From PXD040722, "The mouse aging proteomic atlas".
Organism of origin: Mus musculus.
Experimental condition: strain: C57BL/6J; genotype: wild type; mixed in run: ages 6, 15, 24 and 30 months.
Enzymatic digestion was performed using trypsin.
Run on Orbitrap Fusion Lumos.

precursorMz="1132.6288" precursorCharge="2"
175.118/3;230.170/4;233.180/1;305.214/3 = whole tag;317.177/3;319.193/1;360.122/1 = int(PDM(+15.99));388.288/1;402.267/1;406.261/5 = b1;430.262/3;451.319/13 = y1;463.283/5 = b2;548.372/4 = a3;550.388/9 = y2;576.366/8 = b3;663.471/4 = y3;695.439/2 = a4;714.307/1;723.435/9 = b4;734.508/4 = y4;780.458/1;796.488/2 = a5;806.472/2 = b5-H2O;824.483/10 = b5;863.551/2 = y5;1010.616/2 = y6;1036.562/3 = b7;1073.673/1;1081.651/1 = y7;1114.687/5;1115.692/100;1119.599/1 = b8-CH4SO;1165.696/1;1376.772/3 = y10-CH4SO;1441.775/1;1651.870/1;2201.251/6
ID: (+304.21)-TGLFTPDM(+15.99)AFEAIVK(+304.21) [almost certain, 99%]
Mods: a TMTpro tag on the N-terminus, oxidation on M8 and a TMTpro tag on K15; Precursor error: +0.5 ppm; Backbone bonds with an ion: 13 of 14; Neutral mass: 2263.243 Da